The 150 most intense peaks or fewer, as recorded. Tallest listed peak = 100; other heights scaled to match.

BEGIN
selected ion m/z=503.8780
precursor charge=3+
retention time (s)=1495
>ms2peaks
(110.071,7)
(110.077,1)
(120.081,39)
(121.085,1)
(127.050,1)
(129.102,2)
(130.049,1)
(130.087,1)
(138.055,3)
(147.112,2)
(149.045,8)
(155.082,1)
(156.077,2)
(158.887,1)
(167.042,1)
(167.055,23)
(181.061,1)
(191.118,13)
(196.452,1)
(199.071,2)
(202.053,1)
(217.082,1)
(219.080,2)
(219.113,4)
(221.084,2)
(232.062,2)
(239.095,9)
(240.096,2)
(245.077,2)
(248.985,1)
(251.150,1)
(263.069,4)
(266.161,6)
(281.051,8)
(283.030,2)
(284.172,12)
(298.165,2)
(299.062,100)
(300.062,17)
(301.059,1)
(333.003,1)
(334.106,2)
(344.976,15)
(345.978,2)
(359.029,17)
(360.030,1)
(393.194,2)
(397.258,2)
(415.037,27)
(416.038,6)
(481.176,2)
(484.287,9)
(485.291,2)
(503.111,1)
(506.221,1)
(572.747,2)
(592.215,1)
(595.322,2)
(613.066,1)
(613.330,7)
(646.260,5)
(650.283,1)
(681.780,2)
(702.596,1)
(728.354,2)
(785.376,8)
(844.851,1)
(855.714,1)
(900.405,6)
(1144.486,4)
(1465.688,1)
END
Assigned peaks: 147.112 [y1 +K], 284.172 [y2 +H], 397.258 [y3 +I], 484.287 [y4 +S], 613.330 [y5 +E], 728.354 [y6 +D], 785.376 [y7 +G], 393.194 [y7 2+], 900.405 [y8 +D], 1144.486 [y10 +DE], 572.747 [y10 2+], 646.260 [y11 2+ +M[Oxidation]], 681.780 [y12 2+ +A], 219.113 [b2 +FA], 481.176 [b4 +M[Oxidation]D], 129.102 [y1-H2O], 130.087 [y1-NH3], 266.161 [y2-H2O], 595.322 [y5-H2O], 298.165 [y5-H2O 2+], 506.221 [y9-H2O 2+], 592.215 [b5-H2O], 191.118 [a2], 334.106 [internal-AM[Oxidation]D], 110.071 [immonium H], 120.081 [immonium F], 121.085 [immonium F isotope], 485.291 [y4 isotope]
Match: FAM[Oxidation]DEDGDESIHK
P(correct): 0.99
Lower-ranked matches: none
Mods: oxidation on M3
Explained intensity: 35%
Cleavages seen: 12 of 12
Protein match: RNA-binding protein 8A (RBM8A, Q9Y5S9)
Residues: 15-27
Observed mass: 1508.612 Da
Order not shown by the fragments: none

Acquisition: The origin of the sample is Homo sapiens. The experiment used HCD for fragmentation.